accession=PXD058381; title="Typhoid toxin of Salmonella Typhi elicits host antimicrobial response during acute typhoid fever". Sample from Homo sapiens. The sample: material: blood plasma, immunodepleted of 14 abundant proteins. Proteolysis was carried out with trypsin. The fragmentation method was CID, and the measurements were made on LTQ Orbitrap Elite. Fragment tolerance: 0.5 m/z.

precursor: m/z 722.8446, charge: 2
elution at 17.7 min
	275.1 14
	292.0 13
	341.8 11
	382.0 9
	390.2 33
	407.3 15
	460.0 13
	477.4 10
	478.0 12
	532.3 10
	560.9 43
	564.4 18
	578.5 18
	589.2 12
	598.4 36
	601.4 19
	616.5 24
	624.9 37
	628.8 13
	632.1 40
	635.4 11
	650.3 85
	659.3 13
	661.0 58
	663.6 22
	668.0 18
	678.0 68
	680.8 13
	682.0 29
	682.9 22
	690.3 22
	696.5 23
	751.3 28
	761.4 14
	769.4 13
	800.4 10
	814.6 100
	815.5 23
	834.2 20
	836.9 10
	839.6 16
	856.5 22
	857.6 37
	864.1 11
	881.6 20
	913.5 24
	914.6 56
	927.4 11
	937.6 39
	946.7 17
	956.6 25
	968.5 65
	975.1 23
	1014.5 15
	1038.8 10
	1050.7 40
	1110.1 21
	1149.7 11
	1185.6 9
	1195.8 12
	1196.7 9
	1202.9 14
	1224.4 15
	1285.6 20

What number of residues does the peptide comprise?
Residue count: 13.

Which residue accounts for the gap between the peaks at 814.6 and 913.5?
The two peaks differ by 98.9; this matches valine (V), residue mass 99.1.

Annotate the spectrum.
y3 390.2
y4 477.4
b5 532.3
y5 564.4
y6-H2O 659.3
y7 814.6
y7 M+1 815.5
y8 913.5
b9 968.5
y9 1050.7

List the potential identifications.
YSSGHVHLSSENK, confident

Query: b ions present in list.
b5 and b9.